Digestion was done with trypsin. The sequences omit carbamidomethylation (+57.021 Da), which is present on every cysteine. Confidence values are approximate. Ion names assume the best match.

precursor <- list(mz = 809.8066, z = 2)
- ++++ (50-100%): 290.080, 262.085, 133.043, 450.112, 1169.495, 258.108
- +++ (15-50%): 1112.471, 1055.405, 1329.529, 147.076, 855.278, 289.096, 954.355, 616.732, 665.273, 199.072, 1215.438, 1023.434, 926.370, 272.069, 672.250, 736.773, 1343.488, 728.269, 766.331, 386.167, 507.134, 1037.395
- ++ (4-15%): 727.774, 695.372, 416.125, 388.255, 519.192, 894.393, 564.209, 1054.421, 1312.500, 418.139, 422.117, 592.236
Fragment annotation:
  133.04 a1
  147.08 y2
  258.11 y3-H2O
  262.09 a2
  272.07 b2-H2O
  289.10 internal-CQ
  290.08 b2
  386.17 y4-H2O
  418.14 internal-CQE
  422.12 a3
  450.11 b3
  507.13 b4
  519.19 b10-H2O++
  564.21 y5
  665.27 y13++
  672.25 b12++
  727.77 b13-H2O++
  728.27 b13-NH3++
  736.77 b13++
  855.28 b8
  954.36 b9
  1037.40 b10-H2O
  1055.41 b10
  1112.47 y11
  1169.50 y12
  1215.44 b11
  1312.50 y13-NH3
  1329.53 y13
  1343.49 b12
Possible peptides:
1. CECGPGGHVTCQEGA, very strong
Mods: only the fixed ones | Bond coverage: 9 of 14 | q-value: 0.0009 | Source protein: IgGFc-binding protein (FCGBP, Q9Y6R7) | Location: 4817-4831 | Taxon: Homo sapiens